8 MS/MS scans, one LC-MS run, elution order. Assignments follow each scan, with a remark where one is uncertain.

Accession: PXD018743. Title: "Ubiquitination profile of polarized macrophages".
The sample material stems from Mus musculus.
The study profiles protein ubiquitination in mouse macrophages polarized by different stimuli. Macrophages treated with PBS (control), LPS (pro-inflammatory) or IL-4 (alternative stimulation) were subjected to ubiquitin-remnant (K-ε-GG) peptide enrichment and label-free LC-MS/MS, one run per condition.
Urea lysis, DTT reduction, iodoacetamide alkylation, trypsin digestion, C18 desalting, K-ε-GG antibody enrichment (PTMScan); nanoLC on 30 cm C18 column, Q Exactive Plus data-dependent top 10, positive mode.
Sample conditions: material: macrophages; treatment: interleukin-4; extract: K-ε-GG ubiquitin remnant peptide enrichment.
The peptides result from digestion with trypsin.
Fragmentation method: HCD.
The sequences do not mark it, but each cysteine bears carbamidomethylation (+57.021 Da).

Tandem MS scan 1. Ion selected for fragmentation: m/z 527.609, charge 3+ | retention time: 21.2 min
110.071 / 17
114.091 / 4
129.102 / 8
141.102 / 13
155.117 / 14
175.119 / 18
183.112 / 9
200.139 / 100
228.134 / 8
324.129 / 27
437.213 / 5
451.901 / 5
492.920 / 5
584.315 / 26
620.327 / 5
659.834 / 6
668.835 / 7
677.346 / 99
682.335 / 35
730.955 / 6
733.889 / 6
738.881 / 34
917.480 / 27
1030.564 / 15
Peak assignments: 175.119 y1 +R; 917.480 y6; 1030.564 y7 +I; 584.315 y8++ +H; 677.346 y10++ +GE; 451.901 y10+++; 733.889 y11++ +I; 228.134 b2 +NI; 668.835 y10-NH3++; 200.139 a2; 324.129 internal GEH; 437.213 internal IGEH; 110.071 immonium H
Candidates:
1) NIGEHINEEK(gg)KR - low
2) NIGEHINEEKK(gg)R - low

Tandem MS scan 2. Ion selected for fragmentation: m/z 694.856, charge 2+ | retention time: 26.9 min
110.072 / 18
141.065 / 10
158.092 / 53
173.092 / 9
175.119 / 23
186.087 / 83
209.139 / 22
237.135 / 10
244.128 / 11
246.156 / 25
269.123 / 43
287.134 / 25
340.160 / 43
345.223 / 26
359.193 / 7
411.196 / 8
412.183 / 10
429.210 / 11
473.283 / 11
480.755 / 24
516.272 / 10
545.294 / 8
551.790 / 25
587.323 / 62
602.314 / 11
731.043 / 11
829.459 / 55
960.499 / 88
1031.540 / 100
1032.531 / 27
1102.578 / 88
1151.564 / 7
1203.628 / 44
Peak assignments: 175.119 y1 +R; 246.156 y2 +A; 345.223 y3 +V; 473.283 y4 +Q; 587.323 y5 +N; 829.459 y6 +K(gg); 960.499 y7 +M; 480.755 y7++; 1031.540 y8 +A; 516.272 y8++; 1102.578 y9 +A; 551.790 y9++; 1203.628 y10 +T; 602.314 y10++; 186.087 b2 +NA; 287.134 b3 +T; 429.210 b5 +AA; 269.123 b3-H2O; 340.160 b4-H2O; 411.196 b5-H2O; 412.183 b5-NH3; 158.092 a2; 173.092 internal AT; 244.128 internal ATA
Candidates:
1) NATAAMK(gg)NQVAR - very high
Residues the ladder does not order: N1-A2

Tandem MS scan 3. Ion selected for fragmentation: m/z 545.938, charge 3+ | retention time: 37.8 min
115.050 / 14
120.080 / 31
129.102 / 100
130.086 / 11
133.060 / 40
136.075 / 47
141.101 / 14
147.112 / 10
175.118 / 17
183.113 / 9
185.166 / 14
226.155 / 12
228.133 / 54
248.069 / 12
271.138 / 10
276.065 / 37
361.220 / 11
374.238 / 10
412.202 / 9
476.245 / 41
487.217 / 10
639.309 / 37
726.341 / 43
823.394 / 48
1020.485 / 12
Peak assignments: 175.118 y1 +R; 361.220 y3 +SV; 476.245 y4 +D; 639.309 y5 +Y; 726.341 y6 +S; 823.394 y7 +P; 412.202 y7++; 228.133 b2 +LN; 487.217 internal K(gg)ED; 136.075 immonium Y
Candidates:
1) LNVK(gg)EDPSYDSVR - very high
Residues the ladder does not order: L1-N2, V3-D6, S11-V12

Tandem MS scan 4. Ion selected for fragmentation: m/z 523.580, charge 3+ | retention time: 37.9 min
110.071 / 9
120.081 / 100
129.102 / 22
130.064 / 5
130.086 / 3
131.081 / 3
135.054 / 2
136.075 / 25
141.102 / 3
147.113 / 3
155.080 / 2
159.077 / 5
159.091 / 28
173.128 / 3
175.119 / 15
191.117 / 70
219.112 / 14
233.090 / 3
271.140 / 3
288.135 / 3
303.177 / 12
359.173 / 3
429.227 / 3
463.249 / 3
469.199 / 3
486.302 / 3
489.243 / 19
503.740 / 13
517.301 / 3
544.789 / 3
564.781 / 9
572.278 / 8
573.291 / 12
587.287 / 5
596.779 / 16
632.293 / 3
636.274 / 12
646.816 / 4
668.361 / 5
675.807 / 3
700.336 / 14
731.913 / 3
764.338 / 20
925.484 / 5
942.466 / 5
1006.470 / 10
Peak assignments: 175.119 y1 +R; 303.177 y2 +Q; 489.243 y4 +GE; 636.274 y5 +M(ox); 764.338 y6 +Q; 1006.470 y7 +K(gg); 503.740 y7++; 596.779 y8++ +W; 632.293 y9++ +A; 675.807 y10++ +S; 219.112 b2 +AF; 572.278 y5-CH4SO; 700.336 y6-CH4SO; 942.466 y7-CH4SO; 564.781 y8-CH4SO++; 288.135 b3-H2O; 359.173 b4-H2O; 191.117 a2; 131.081 internal SA-CO; 159.077 internal SA; 120.081 immonium F; 159.091 immonium W
Candidates:
1) AFSAWK(gg)QM(ox)GEQR - very high
Residues the ladder does not order: A1-F2, G9-E10

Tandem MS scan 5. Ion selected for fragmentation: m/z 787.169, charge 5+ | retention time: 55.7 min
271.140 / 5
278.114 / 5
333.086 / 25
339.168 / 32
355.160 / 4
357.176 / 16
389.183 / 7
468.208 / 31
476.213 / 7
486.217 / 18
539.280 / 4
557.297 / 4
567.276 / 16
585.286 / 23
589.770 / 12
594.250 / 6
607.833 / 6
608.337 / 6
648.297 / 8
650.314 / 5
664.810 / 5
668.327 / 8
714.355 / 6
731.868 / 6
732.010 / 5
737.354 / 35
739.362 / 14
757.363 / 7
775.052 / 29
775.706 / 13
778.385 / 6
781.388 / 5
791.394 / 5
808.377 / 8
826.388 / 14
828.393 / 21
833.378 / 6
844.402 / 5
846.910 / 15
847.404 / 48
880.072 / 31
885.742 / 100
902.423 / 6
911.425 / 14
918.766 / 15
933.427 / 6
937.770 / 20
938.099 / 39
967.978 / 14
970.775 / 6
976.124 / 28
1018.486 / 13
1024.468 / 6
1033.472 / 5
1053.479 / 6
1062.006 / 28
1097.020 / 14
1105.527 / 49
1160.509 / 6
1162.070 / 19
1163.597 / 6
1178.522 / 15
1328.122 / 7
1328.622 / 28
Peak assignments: 791.394 y6; 1328.622 y11; 664.810 y11++; 714.355 y12++ +V; 778.385 y13++ +Q; 846.910 y14++ +H; 911.425 y15++ +E; 967.978 y16++ +L; 1018.486 y17++ +T; 1062.006 y18++ +S; 1105.527 y19++ +S; 737.354 y19+++; 1162.070 y20++ +L; 775.052 y20+++; 828.393 y21+++ +C; 847.404 y22+++ +G; 1328.122 y23++ +D; 885.742 y23+++; 918.766 y24+++ +V; 937.770 y25+++ +G; 357.176 b3 +EVQ; 486.217 b4 +E; 585.286 b5 +V; 757.363 b7 +TA; 844.402 b8 +S; 1178.522 b11 +YNG; 902.423 y7-NH3; 1097.020 y19-NH3++; 339.168 b3-H2O; 468.208 b4-H2O; 567.276 b5-H2O; 668.327 b6-H2O; 739.362 b7-H2O; 826.388 b8-H2O; 1160.509 b11-H2O; 271.140 internal NGV; 278.114 internal YN; 333.086 internal DGC; 938.099 y25+++ 13C
Candidates:
1) EVQEVTASYNGVDGCLSSTLEHQVASHNQSSNK(gg)NK - high
Residues the ladder does not order: E1-Q3, T6-A7, Y9-N10, A25-Q29, S30-K35

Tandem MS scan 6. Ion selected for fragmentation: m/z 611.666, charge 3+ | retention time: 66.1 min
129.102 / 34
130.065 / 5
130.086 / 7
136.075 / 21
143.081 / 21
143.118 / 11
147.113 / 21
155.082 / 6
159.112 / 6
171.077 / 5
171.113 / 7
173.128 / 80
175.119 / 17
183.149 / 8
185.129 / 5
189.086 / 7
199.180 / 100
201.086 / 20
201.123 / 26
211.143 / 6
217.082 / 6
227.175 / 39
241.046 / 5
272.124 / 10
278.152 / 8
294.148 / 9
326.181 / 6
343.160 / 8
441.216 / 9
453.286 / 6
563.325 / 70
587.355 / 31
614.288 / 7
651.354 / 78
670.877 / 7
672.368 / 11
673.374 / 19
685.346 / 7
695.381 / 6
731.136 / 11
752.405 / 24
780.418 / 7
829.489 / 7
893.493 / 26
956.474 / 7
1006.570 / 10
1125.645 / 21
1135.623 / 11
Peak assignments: 147.113 y1 +K; 294.148 y2 +M(ox); 441.216 y3 +F; 651.354 y5 +PL; 326.181 y5++; 893.493 y6 +K(gg); 1006.570 y7 +L; 1135.623 y8 +E; 227.175 b2 +LL; 129.102 y1-H2O; 130.086 y1-NH3; 587.355 y5-CH4SO; 829.489 y6-CH4SO; 199.180 a2; 272.124 internal AAE; 343.160 internal AAEA
Candidates:
1) LLAAEAEELK(gg)PLFM(ox)K - very high
Residues the ladder does not order: A3-E7, P11-L12

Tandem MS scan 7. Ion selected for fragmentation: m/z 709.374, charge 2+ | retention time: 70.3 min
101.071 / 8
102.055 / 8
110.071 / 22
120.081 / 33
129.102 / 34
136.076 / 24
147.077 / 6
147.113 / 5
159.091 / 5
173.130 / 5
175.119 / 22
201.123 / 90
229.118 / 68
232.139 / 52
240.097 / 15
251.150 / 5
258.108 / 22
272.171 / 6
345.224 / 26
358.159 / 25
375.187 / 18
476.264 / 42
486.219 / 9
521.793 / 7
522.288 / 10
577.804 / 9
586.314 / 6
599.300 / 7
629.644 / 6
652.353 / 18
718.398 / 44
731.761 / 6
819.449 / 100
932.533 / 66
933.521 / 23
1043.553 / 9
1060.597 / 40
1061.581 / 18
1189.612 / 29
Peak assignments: 175.119 y1 +R; 232.139 y2 +G; 345.224 y3 +L; 476.264 y4 +M; 718.398 y5 +K(gg); 819.449 y6 +T; 932.533 y7 +L; 1060.597 y8 +Q; 229.118 b2 +DL; 358.159 b3 +E; 486.219 b4 +Q; 599.300 b5 +L; 1043.553 y8-NH3; 521.793 y8-H2O++; 522.288 y8-NH3++; 586.314 y9-H2O++; 201.123 a2; 240.097 internal EQ-H2O; 258.108 internal EQ; 101.071 immonium Q; 102.055 immonium E
Candidates:
1) DLEQLTK(gg)MLGR - very high
Residues the ladder does not order: D1-L2

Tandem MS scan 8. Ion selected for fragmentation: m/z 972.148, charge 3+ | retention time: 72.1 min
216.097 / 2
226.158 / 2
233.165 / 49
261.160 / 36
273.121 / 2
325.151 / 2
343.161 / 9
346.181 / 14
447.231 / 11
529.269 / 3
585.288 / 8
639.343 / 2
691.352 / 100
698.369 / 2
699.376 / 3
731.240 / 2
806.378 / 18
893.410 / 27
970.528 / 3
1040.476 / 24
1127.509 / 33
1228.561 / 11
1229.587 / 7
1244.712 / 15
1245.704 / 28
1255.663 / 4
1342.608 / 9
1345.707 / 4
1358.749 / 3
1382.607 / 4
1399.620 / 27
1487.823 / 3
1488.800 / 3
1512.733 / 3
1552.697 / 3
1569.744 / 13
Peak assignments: 346.181 y4; 447.231 y5 +T; 691.352 y7 +PF; 806.378 y8 +D; 893.410 y9 +S; 1040.476 y10 +F; 1127.509 y11 +S; 1228.561 y12 +T; 1342.608 y13 +N; 1399.620 y14 +G; 1569.744 y16 +GL; 261.160 b2 +FI; 1345.707 b11; 1382.607 y14-NH3; 1552.697 y16-NH3; 233.165 a2; 216.097 internal NT; 273.121 internal GNT; 343.161 internal IDN; 529.269 internal TK(gg)GQ
Candidates:
1) FIIDNTK(gg)GQTLGLGNTSFSDPFTGGGR - very high
Residues the ladder does not order: F1-I2, I3-L11, G12-L13, P21-F22, G24-R27